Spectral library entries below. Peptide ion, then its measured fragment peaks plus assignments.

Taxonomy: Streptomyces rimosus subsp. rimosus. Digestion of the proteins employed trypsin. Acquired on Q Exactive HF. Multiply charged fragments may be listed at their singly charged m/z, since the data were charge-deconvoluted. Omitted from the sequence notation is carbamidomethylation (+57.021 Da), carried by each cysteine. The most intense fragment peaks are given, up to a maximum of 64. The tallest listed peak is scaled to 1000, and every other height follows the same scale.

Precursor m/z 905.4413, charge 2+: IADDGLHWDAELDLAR
1. 129.103 (Intensität 102)
2. 136.076 (Intensität 73)
3. 147.113 (Intensität 33)
4. 159.091 (Intensität 28) W immonium
5. 171.113 (Intensität 45) int GL
6. 173.092 (Intensität 32)
7. 175.120 (Intensität 154) y1
8. 185.129 (Intensität 41) b2
9. 185.165 (Intensität 41)
10. 186.088 (Intensität 167)
11. 197.129 (Intensität 36)
12. 213.160 (Intensität 47)
13. 226.119 (Intensität 33)
14. 234.144 (Intensität 47)
15. 239.114 (Intensität 28)
16. 285.157 (Intensität 205)
17. 296.151 (Intensität 29) int HW-28
18. 299.171 (Intensität 31)
19. 300.154 (Intensität 37) b3
20. 308.172 (Intensität 40) int GLH
21. 324.149 (Intensität 36) int HW
22. 347.230 (Intensität 60)
23. 359.241 (Intensität 201) y3
24. 398.241 (Intensität 92)
25. 444.212 (Intensität 45) a5
26. 472.205 (Intensität 63) b5
27. 474.269 (Intensität 34) y4
28. 557.297 (Intensität 36)
29. 572.307 (Intensität 47)
30. 587.354 (Intensität 71) y5
31. 609.265 (Intensität 58)
32. 649.322 (Intensität 33)
33. 676.331 (Intensität 49)
34. 694.350 (Intensität 101) a7
35. 716.399 (Intensität 51) y6
36. 722.349 (Intensität 154) b7
37. 787.435 (Intensität 207) y7
38. 880.427 (Intensität 30)
39. 902.461 (Intensität 327) y8
40. 908.426 (Intensität 46) b8
41. 977.489 (Intensität 31)
42. 978.495 (Intensität 48)
43. 979.470 (Intensität 44)
44. 1012.542 (Intensität 59)
45. 1023.450 (Intensität 45) b9
46. 1069.567 (Intensität 118)
47. 1071.552 (Intensität 39)
48. 1077.566 (Intensität 39)
49. 1088.540 (Intensität 626) y9
50. 1206.608 (Intensität 52)
51. 1225.601 (Intensität 693) y10
52. 1284.601 (Intensität 30)
53. 1329.624 (Intensität 88)
54. 1395.705 (Intensität 169) y12
55. 1436.670 (Intensität 34)
56. 1438.695 (Intensität 35)
57. 1451.655 (Intensität 78) b13
58. 1510.732 (Intensität 175) y13
59. 1625.754 (Intensität 119) y14
60. 1696.802 (Intensität 112) y15
61. 1791.868 (Intensität 160)
62. 1809.886 (Intensität 1000) p
63. 2075.039 (Intensität 81)
64. 2091.088 (Intensität 36)
Reliability: 0.99

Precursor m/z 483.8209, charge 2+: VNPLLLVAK
1. 70.066 (Intensität 458) P immonium
2. 72.082 (Intensität 1000) V immonium
3. 83.061 (Intensität 30)
4. 84.045 (Intensität 54)
5. 84.081 (Intensität 46) K-17 immonium
6. 86.097 (Intensität 253) L/I immonium
7. 96.048 (Intensität 28)
8. 101.071 (Intensität 32)
9. 106.042 (Intensität 25)
10. 110.072 (Intensität 48)
11. 112.087 (Intensität 36)
12. 120.081 (Intensität 291)
13. 127.086 (Intensität 55)
14. 129.066 (Intensität 26)
15. 129.102 (Intensität 81) y1-18
16. 130.086 (Intensität 31) y1-17
17. 136.076 (Intensität 32)
18. 147.113 (Intensität 96) y1
19. 155.081 (Intensität 25)
20. 158.093 (Intensität 33)
21. 169.097 (Intensität 194)
22. 169.134 (Intensität 34)
23. 175.119 (Intensität 141)
24. 183.150 (Intensität 220) int PL-28
25. 186.124 (Intensität 86) a2
26. 191.081 (Intensität 68)
27. 196.145 (Intensität 163)
28. 197.093 (Intensität 258) b2-17
29. 197.129 (Intensität 117)
30. 211.145 (Intensität 202) int PL
31. 214.119 (Intensität 303) b2
32. 214.154 (Intensität 87)
33. 218.151 (Intensität 104) y2
34. 224.140 (Intensität 36)
35. 225.123 (Intensität 35)
36. 227.176 (Intensität 29) int LL
37. 235.109 (Intensität 46)
38. 242.150 (Intensität 25)
39. 249.125 (Intensität 22)
40. 305.162 (Intensität 26)
41. 317.219 (Intensität 84) y3
42. 322.187 (Intensität 35)
43. 324.228 (Intensität 249) int PLL
44. 325.154 (Intensität 28)
45. 326.244 (Intensität 36) int LLV
46. 339.165 (Intensität 36)
47. 340.149 (Intensität 28)
48. 376.195 (Intensität 29)
49. 393.226 (Intensität 111)
50. 409.318 (Intensität 40)
51. 430.305 (Intensität 101) y4
52. 437.313 (Intensität 173) int PLLL
53. 464.263 (Intensität 190)
54. 475.245 (Intensität 97)
55. 475.753 (Intensität 23)
56. 508.391 (Intensität 21)
57. 536.381 (Intensität 95) int PLLLV
58. 543.388 (Intensität 237) y5
59. 611.332 (Intensität 139)
60. 656.469 (Intensität 126) y6
61. 726.359 (Intensität 203)
62. 753.525 (Intensität 720) y7
63. 791.500 (Intensität 30)
64. 833.513 (Intensität 133)
Reliability: 0.99